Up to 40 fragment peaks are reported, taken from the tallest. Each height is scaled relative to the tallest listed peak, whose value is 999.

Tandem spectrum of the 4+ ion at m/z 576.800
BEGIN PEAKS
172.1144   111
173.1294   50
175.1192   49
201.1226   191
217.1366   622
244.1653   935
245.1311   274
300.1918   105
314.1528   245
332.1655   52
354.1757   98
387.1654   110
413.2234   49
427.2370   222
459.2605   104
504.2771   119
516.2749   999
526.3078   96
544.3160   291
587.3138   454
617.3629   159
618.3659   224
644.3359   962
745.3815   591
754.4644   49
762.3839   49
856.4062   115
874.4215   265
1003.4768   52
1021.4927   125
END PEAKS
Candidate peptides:
#1 MLSIVPLMNGGGLFETGAGGSAPK	0.99
PTMs: none
Bonds covered: 11 of 23
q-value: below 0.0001
Protein match: Isocitrate dehydrogenase [NADP] (idh, Q88FS1)
Taxon: Pseudomonas putida
Order not fixed by the main ion series: M1-L2, I4-V5, P6-L13, G20-A22, P23-K24
Fragment ions: y2 +PK = 244.1653, y5 +GSA = 459.2605, y6 +G = 516.2749, y7 +A = 587.3138, y8 +G = 644.3359, y9 +T = 745.3815, y10 +E = 874.4215, y11 +F = 1021.4927, b2 +ML = 245.1311, b3 +S = 332.1655, b5 +IV = 544.3160, y10-H2O = 856.4062, y11-H2O = 1003.4768, b3-H2O = 314.1528, b4-H2O = 427.2370, b5-H2O = 526.3078, a2 = 217.1366, int(LS-CO) = 173.1294, int(LS) = 201.1226, int(SIV) = 300.1918

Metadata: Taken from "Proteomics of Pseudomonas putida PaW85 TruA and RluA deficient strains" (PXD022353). The sample derives from Pseudomonas putida KT2440. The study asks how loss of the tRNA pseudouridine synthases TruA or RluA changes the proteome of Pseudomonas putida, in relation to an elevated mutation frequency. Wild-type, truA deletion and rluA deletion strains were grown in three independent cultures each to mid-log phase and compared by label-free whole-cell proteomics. Conditions of this sample: strain: PaW85 (KT2440 isogenic); material: whole cells; genotype: rluA deletion; medium: M9 glucose + casamino acids; time: mid-log phase. Enzymatic digestion was performed using trypsin. MS used: LTQ Orbitrap XL.